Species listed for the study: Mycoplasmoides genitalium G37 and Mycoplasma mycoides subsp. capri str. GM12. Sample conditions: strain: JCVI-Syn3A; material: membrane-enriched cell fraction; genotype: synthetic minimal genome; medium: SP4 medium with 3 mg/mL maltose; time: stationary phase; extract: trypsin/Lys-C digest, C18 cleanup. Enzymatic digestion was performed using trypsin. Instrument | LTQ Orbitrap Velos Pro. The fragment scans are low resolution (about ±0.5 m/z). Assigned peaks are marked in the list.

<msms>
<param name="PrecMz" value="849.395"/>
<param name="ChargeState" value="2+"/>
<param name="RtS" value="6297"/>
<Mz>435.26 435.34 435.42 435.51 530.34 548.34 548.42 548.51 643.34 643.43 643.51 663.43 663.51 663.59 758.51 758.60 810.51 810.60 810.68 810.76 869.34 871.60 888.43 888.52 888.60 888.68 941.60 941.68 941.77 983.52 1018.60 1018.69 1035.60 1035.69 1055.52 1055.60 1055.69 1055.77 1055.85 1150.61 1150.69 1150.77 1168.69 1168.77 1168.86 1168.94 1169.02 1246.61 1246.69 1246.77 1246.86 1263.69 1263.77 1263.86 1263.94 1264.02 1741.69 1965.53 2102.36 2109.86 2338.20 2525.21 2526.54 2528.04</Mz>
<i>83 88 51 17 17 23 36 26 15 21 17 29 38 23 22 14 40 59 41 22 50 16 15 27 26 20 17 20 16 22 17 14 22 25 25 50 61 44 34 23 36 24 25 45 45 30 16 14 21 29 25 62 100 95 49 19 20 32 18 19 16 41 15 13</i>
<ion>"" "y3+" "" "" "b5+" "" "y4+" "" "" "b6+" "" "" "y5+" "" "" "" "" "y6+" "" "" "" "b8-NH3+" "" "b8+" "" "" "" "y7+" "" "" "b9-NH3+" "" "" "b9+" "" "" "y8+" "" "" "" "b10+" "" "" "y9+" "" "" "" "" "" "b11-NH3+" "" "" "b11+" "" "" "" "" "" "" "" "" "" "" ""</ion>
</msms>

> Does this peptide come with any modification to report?
No, none.

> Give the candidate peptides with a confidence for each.
  DAEDVLNMFDLPYR: 99%

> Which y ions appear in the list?
y3, y4, y5, y6, y7, y8 and y9.